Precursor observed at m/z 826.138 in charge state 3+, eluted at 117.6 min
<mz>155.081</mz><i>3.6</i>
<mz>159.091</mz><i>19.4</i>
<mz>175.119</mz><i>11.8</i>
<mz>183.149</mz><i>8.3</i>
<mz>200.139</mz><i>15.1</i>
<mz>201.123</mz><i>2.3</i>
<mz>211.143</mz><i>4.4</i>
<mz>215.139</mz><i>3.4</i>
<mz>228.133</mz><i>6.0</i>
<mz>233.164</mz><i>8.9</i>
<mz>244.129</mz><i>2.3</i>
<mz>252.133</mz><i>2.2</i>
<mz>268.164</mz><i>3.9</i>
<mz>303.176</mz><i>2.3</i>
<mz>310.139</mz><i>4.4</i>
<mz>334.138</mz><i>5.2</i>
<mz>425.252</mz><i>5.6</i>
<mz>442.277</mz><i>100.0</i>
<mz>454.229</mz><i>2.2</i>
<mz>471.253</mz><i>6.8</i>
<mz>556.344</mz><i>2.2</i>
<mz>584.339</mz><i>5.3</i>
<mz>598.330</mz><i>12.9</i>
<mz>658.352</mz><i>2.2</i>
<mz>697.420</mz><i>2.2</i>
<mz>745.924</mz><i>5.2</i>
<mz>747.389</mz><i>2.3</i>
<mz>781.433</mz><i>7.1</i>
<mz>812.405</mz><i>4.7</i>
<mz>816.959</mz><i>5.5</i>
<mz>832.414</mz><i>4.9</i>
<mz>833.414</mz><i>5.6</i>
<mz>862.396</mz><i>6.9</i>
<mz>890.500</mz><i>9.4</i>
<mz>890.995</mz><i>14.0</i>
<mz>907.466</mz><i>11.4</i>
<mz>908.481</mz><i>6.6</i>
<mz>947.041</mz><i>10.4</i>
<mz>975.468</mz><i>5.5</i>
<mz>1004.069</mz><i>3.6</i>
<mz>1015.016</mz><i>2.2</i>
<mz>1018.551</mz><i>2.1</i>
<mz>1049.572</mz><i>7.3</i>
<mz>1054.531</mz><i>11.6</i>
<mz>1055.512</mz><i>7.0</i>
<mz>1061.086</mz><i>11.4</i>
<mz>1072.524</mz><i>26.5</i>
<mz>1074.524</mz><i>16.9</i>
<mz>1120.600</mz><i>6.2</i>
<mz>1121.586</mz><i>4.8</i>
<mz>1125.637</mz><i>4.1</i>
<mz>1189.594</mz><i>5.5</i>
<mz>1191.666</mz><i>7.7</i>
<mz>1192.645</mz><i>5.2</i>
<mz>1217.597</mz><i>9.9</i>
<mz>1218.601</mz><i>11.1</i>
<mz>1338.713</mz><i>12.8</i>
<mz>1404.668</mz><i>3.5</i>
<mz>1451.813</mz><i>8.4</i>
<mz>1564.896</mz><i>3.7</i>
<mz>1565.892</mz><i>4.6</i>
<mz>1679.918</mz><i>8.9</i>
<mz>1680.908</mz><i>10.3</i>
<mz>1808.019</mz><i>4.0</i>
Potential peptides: {"NLKDLLFAAPAGARPTLGLDPGIR": "strong, 90%"}
Mods: none; Theoretical neutral mass: 2475.3962 Da; Matched intensity: 41%; Bonds covered: 10 of 23; Source protein: Small ribosomal subunit protein bS1 (SPOA0306, Q5LKS3); Protein positions: 304-327; Species: Ruegeria pomeroyi; Residues the ladder does not order: N1-L2, P10-D20, P21-I23
Ions assigned:
175.119,y1
442.277,y4
745.924,y15(2+)
781.433,y16(2+)
816.959,y17(2+)
890.500,y18(2+)
947.041,y19(2+)
1061.086,y21(2+)
228.133,b2
471.253,b4
584.339,b5
697.420,b6
425.252,y4-NH3
454.229,b4-NH3
200.139,a2
556.344,a5
268.164,internal PGI
890.995,y18(2+) iso1

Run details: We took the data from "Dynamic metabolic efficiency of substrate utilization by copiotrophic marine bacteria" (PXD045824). Species in the dataset: Alteromonas macleodii and Ruegeria pomeroyi DSS-3. The sample: strain: DSS-3; material: cells; medium: acetate. The proteins were cleaved with trypsin. Measured on Orbitrap Fusion.